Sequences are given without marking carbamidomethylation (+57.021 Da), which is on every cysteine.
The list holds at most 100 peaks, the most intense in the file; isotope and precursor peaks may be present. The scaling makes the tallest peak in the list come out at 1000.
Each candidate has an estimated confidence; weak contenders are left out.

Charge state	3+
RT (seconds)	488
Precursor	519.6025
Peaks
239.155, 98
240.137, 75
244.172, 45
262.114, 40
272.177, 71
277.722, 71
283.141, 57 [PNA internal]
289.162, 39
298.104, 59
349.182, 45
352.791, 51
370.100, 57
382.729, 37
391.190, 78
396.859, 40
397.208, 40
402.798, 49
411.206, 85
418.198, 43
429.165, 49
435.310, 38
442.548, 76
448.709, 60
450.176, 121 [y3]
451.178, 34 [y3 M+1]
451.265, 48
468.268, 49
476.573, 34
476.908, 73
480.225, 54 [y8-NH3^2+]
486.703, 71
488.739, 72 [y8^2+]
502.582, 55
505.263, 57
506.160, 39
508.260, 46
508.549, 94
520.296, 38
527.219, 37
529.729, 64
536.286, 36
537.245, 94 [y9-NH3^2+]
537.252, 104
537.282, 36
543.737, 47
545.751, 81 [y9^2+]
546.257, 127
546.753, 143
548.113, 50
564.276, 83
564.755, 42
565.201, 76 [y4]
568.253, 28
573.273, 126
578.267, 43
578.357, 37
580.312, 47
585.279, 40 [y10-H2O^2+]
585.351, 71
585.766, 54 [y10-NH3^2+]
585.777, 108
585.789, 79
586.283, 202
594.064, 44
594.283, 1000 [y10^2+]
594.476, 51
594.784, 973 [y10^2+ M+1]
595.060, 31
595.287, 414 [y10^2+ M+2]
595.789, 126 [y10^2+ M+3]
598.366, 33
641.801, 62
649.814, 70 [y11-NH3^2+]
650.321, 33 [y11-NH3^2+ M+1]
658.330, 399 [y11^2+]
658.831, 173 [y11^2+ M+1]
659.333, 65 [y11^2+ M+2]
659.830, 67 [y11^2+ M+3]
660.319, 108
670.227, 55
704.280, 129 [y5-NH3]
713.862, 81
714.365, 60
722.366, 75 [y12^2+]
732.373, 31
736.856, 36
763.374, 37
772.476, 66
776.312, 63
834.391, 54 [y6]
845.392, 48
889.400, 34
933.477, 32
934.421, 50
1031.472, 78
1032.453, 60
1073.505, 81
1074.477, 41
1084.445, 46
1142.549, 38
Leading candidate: LQKPNAAIRDCDR
Confidence: 0.99
Modifications: only the fixed ones; Chemical formula: C63H109N23O21S; Theoretical neutral mass: 1555.7889 Da; Precursor error: -2.1 ppm; Intensity explained: 48%; Bond coverage: 8 of 12; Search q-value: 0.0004

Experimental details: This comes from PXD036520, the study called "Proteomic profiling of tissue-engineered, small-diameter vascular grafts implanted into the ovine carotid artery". The material is from Ovis aries. Peptides were generated by digestion with trypsin. Analysis was carried out on timsTOF Pro.